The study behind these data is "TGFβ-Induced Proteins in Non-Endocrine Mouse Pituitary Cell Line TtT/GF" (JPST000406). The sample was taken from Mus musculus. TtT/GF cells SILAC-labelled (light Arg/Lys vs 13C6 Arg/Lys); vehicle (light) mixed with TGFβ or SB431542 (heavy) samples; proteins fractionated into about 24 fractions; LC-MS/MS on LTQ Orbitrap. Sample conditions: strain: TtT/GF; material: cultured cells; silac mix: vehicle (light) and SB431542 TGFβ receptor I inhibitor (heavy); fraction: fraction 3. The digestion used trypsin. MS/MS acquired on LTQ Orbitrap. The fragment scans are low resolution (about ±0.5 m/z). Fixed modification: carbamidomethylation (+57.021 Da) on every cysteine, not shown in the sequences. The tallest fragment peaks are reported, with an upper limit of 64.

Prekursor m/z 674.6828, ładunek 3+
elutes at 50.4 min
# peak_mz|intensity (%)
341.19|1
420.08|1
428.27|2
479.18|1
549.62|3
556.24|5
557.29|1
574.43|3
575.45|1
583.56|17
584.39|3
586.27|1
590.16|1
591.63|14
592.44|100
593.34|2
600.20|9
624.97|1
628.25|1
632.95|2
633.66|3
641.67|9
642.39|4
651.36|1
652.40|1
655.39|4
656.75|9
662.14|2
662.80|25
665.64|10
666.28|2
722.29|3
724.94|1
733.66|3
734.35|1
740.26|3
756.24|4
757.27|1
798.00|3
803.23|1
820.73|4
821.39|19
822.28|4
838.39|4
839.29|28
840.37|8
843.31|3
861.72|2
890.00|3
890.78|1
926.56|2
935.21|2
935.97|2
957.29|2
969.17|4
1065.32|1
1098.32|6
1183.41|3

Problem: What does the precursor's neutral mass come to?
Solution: Applying (m/z − 1.00728) × 3 yields 2021.027 Da.

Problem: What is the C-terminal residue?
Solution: Residue: lysine (K).

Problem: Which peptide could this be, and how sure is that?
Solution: EK(+6.02)EEFAVPENSTVQQFK(+6.02) (prob. 99%)

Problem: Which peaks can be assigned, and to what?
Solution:
* 556.24 = y4
* 557.29 = y4 iso1
* 583.56 = y10-18^2 or y10-17^2
* 592.44 = y10^2
* 633.66 = b11^2
* 641.67 = y11^2
* 655.39 = y5
* 722.29 = b6-18
* 740.26 = b6
* 756.24 = y6
* 757.27 = y6 iso1
* 798.00 = b14^2
* 821.39 = b7-18
* 839.29 = b7
* 840.37 = b7 iso1
* 843.31 = y7
* 957.29 = y8
* 1183.41 = y10

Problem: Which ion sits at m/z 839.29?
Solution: That peak, m/z 839.29, is b7: the first 7 residues (EKEEFAV), charge 1+.

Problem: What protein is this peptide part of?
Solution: Ubiquilin-2 (Ubqln2, Q9QZM0), residues 42 to 58.

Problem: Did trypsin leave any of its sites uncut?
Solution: No missed cleavages.

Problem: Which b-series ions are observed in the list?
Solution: b6, b7, b11 and b14.